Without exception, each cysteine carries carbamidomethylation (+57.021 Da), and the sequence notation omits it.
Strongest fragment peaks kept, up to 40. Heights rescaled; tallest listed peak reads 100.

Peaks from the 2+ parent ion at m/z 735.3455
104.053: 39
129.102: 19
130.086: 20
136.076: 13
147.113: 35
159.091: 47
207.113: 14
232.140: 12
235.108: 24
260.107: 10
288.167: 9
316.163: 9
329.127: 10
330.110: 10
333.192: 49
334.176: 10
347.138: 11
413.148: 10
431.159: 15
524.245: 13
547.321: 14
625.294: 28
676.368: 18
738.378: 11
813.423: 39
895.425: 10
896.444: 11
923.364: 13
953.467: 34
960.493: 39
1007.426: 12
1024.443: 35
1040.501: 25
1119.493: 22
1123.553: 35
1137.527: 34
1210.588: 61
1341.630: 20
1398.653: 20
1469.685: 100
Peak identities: 1469.685: precursor | 1210.588: y9 | 333.192: y2 | 159.091: immonium W | 960.493: y7 | 104.053: immonium M | 813.423: y6 | 1123.553: y8 | 147.113: y1 | 1119.493: b10-H2O | 1341.630: y10 | 1398.653: y11 | 130.086: y1-NH3 | 129.102: y1-H2O | 676.368: y5 | 547.321: y4 | 923.364: b8 | 136.076: immonium Y | 347.138: b4 | 329.127: b4-H2O | 260.107: b3 | 316.163: y2-NH3
First choice: AGMSYFHETIWK (prob. 99%)
Formula: C69H96N16O18S | Theoretical neutral mass: 1468.6809 Da | Precursor error: -3.0 ppm | Intensity explained: 67% | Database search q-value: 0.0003 | Precursor neutral mass: 1468.676 Da | Order not shown by the fragments: T9-I10

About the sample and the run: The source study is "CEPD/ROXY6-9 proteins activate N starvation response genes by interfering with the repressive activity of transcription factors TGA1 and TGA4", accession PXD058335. Taxon: Arabidopsis thaliana. The proteins underwent trypsin digestion. These spectra were measured on Q Exactive HF. Where isotope peaks gave a fragment's charge, it was converted to its singly charged m/z.